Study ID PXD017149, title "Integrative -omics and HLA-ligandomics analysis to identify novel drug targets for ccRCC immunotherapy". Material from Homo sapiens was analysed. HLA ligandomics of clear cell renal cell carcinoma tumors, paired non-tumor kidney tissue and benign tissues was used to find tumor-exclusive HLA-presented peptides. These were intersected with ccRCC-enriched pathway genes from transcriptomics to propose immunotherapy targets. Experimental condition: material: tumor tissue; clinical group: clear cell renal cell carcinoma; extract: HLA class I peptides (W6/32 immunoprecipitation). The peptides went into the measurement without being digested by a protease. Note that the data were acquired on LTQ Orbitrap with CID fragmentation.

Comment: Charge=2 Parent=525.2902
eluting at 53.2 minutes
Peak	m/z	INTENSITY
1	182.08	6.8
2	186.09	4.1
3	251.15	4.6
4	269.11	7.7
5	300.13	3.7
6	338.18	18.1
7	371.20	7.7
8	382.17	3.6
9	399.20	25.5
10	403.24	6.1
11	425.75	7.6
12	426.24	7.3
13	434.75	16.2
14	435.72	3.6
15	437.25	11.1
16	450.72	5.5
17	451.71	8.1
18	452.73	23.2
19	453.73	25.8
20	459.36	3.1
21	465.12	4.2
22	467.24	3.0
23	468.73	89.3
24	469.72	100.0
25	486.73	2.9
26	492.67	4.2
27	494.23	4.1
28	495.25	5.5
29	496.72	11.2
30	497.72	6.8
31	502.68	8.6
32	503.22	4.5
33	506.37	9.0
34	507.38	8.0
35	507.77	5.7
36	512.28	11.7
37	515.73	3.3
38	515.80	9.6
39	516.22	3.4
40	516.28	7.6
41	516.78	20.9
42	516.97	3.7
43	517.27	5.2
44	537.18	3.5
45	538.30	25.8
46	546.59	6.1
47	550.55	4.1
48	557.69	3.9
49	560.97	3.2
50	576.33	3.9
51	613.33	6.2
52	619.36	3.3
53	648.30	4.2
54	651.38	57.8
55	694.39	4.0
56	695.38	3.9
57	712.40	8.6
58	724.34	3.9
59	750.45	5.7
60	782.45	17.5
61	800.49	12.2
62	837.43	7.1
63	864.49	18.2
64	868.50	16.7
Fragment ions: y1+ 182.08, b2+ 186.09, b3+ 300.13, y2+ 338.18, a4+ 371.20, b4-NH3+ 382.17, b4+ 399.20, b8-H2O++ 425.75, b8-NH3++ 426.24, b8++ 434.75, y3+ 437.25, b5-NH3+ 495.25, b5+ 512.28, precursor-H2O++ 516.28, precursor-NH3++ 516.78, y4+ 538.30, b6+ 613.33, y5+ 651.38, b7-H2O+ 694.39, b7+ 712.40, y6+ 750.45, y7+ 864.49, b8+ 868.50
Shortlist:
1) GQNVLTVRY (near certain, 99%)
Modifications: none
Formula: C46H76N14O14
Theoretical neutral mass: 1048.5665 Da
Matched intensity: 40%
Observed mass: 1048.566 Da